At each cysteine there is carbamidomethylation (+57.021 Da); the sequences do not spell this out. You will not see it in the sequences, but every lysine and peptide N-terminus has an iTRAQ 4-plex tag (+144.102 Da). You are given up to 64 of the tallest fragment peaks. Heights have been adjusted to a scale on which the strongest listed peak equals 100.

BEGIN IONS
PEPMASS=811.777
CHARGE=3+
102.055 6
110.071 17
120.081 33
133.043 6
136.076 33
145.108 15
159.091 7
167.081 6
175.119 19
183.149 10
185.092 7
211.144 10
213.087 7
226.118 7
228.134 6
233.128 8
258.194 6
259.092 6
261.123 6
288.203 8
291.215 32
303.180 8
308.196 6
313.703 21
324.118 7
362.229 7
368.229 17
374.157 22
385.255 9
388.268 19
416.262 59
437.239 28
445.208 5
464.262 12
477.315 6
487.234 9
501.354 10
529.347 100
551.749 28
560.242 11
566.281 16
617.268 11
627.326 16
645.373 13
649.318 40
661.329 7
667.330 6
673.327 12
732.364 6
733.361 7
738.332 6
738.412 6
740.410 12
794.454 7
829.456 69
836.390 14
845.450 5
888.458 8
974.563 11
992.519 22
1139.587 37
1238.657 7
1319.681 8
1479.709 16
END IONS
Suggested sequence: SALIPPLEETVFYPSPYPIR
Probability: 99%
Next best: n/a
Chemical formula: C114[13C]3H177N24[15N]O31
Calculated monoisotopic mass: 2432.3113 Da
Matched intensity: 60%
Protein match: Presenilin-associated rhomboid-like protein, mitochondrial (Parl, Q5XJY4)
Residues: 75-94
Taxon: Mus musculus
Measured neutral mass: 2432.309 Da
Peak assignments: y1 +R (175.119); y2 +I (288.203); y3 +P (385.255); y5 +PY (645.373); y7 +PS (829.456); y8 +Y (992.519); y9 +F (1139.587); y10 +V (1238.657); b2 +SA (303.180); b3 +L (416.262); b4 +I (529.347); y3-NH3 (368.229); a3 (388.268); a4 (501.354); int(PS-H2O) (167.081); int(IP-CO) (183.149); int(PS) (185.092); int(IP) (211.144); int(YP-CO) (233.128); int(EE) (259.092); int(YP) (261.123); int(IPP) (308.196); int(PPLE) (437.239); int(YPSP) (445.208); int(PPLEE) (566.281); int(PPLEET) (667.330); imm. E (102.055); imm. F (120.081); imm. Y (136.076); intact tag (145.108)

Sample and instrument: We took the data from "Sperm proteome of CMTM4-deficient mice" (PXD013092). Sample origin: Mus musculus. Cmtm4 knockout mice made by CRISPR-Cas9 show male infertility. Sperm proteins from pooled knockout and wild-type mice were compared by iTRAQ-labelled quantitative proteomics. Experimental condition: material: sperm; itraq mix: Cmtm4 knockout and wild type. The peptides result from digestion with trypsin. Run on Q Exactive.